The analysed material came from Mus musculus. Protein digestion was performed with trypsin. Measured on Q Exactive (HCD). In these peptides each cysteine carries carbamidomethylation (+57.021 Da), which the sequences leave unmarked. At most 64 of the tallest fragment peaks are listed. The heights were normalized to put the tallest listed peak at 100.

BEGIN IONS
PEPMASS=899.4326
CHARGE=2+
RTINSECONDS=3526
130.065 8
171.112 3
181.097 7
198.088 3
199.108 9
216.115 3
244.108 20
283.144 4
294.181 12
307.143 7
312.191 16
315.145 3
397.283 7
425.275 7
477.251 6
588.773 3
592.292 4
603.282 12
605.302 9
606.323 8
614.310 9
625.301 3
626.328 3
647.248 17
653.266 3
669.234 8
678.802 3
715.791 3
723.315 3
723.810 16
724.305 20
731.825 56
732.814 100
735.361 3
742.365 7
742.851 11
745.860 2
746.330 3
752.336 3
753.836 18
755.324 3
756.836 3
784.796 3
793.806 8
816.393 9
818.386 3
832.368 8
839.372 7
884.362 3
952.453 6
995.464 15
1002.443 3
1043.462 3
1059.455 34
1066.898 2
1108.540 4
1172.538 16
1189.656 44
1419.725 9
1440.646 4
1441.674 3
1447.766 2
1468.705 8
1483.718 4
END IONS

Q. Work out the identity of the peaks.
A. a2 at 216.115 | b2 at 244.108 | y2 at 307.143 | b3 at 315.145 | y4 at 477.251 | y5 at 605.302 | b6 at 626.328 | y13^2 at 742.365 | y6 at 752.336 | y7 at 839.372 | y9-CH4SO at 995.464 | y8 at 1002.443 | y9 at 1059.455 | y10-CH4SO at 1108.540 | y10 at 1172.538 | y13-CH4SO at 1419.725 | y13 at 1483.718

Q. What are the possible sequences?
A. GWAPTLIGYSM[+15.9949]QGLCK, high

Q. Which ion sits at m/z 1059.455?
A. m/z 1059.455 is due to y9, that is, the last 9 residues (GYSMQGLCK), charge 1+.

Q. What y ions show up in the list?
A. y2, y4, y5, y6, y7, y8, y9, y10 and y13.

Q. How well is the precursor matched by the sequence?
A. Taking 899.4368 as the calculated m/z, the error equals -4.6 ppm.